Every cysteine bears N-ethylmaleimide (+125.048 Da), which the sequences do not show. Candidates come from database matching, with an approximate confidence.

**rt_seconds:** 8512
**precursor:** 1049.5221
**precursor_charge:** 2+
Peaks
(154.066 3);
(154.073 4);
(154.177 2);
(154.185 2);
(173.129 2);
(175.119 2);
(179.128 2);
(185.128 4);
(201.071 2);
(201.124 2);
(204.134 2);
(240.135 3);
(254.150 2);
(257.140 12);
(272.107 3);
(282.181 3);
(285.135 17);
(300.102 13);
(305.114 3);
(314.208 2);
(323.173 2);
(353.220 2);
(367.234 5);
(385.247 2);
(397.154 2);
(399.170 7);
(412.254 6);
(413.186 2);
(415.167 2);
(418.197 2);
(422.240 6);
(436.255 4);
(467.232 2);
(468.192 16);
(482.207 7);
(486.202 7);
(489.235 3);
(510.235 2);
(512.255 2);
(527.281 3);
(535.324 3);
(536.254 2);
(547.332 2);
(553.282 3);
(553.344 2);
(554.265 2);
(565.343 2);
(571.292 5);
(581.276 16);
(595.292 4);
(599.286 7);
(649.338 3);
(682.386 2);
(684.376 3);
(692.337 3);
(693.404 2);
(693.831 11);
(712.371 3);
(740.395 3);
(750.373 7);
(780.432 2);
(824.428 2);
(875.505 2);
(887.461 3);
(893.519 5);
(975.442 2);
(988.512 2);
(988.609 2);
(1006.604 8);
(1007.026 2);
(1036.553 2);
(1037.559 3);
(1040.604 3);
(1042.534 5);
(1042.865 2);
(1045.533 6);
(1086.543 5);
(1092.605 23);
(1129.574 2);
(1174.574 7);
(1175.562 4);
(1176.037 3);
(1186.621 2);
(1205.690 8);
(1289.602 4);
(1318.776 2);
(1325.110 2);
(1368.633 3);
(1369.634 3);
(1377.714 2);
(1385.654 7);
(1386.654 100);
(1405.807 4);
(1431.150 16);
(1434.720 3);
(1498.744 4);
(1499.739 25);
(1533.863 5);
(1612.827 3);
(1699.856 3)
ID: ACVSILPDEGTFNVDNIR[Label:13C(6)15N(4)] [0.90]
Mods: a heavy SILAC label on R18 | Share of listed intensity explained: 52% | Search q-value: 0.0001
Fragment annotation: {"185.128": "y1", "412.254": "y3", "527.281": "y4", "740.395": "y6", "887.461": "y7", "988.512": "y8", "1045.533": "y9", "1174.574": "y10", "1289.602": "y11", "1386.654": "y12", "693.831": "y12++", "1499.739": "y13", "750.373": "y13++", "1612.827": "y14", "1699.856": "y15", "300.102": "b2", "399.170": "b3", "486.202": "b4", "599.286": "b5", "712.371": "b6", "1368.633": "y12-H2O", "1369.634": "y12-NH3", "468.192": "b4-H2O", "581.276": "b5-H2O", "272.107": "a2", "571.292": "a5", "684.376": "a6", "173.129": "int(SI-CO)", "201.124": "int(SI)", "314.208": "int(SIL)", "397.154": "int(CVS-H2O)", "415.167": "int(CVS)"}

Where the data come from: Species sampled: Drosophila melanogaster. The sample: strain: S2R+; material: cells; silac mix: Hakai knockdown (heavy) vs lacZ control knockdown (light), forward. Digest: trypsin. Which instrument and fragmentation? Q Exactive Plus and HCD.